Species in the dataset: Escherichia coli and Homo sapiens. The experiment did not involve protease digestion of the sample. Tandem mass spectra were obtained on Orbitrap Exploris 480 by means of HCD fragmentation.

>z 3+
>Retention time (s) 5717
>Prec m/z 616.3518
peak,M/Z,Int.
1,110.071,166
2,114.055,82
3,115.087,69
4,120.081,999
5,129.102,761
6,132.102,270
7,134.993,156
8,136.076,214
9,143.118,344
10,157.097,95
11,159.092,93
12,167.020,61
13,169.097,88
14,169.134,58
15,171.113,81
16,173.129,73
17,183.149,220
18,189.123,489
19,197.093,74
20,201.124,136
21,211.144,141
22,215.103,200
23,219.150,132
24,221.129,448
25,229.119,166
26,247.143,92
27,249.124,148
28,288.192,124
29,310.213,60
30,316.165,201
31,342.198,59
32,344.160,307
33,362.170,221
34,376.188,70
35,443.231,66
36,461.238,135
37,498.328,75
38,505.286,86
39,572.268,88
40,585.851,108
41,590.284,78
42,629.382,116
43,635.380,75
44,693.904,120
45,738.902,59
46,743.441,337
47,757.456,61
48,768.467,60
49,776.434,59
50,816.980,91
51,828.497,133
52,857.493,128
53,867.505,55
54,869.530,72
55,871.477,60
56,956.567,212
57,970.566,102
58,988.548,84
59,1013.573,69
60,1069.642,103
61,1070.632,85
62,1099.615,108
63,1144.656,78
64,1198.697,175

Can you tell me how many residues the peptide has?
17 amino acid residues.

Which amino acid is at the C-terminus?
Leucine or isoleucine [L/I].

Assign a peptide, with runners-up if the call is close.
[Acetyl]-ATFVELSTKAKMPIVGL, probability 99%

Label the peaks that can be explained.
imm(F) 120.081
int. VG-CO 129.102
y(2) 189.123
int. TF-CO 221.129
y(14)++ 743.441
b(3)-H2O 344.160
y(1) 132.102
b(3) 362.170
int. PI-CO 183.149
b(2) 215.103
int. VE 229.119
int. TF 249.124
int. PI 211.144
int. LS 201.124
b(4) 461.238
y(8) 828.497
int. FV-CO 219.150
y(3) 288.192
y(13)++ 693.904
y(12)++ 629.382
int. VG 157.097
int. FV 247.143
y(15)++ 816.980
b(5)-H2O 572.268
b(1) 114.055
y(2)-H2O 171.113
b(5) 590.284
y(5) 498.328
b(2)-H2O 197.093
int. LS-CO 173.129
int. FVE 376.188
b(4)-H2O 443.231
y(7) 757.456
int. PIV 310.213
y(16)++ 867.505

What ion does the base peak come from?
m/z 120.081 is imm(F): the immonium ion of phenylalanine.